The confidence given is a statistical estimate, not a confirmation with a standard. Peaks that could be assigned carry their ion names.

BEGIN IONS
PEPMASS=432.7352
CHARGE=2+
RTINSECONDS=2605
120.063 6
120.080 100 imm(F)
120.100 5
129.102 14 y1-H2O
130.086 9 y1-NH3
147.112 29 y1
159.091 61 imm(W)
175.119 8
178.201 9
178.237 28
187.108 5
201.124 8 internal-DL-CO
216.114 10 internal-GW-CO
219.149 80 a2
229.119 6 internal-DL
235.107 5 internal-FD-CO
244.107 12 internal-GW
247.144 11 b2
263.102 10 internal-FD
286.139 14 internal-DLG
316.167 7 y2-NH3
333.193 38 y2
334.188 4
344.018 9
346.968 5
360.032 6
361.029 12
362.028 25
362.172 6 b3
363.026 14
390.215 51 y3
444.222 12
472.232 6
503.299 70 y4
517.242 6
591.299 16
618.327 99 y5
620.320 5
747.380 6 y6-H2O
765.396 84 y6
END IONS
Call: VFDLGWK - 99%
Elemental formula: C43H61N9O10
Theoretical neutral mass: 863.4541 Da
Explained intensity: 80%
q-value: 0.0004
Order not fixed by the main ion series: none

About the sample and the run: Taxonomy: Pyropia haitanensis. Protease: trypsin. How were the spectra acquired? On Orbitrap Fusion Lumos, using HCD.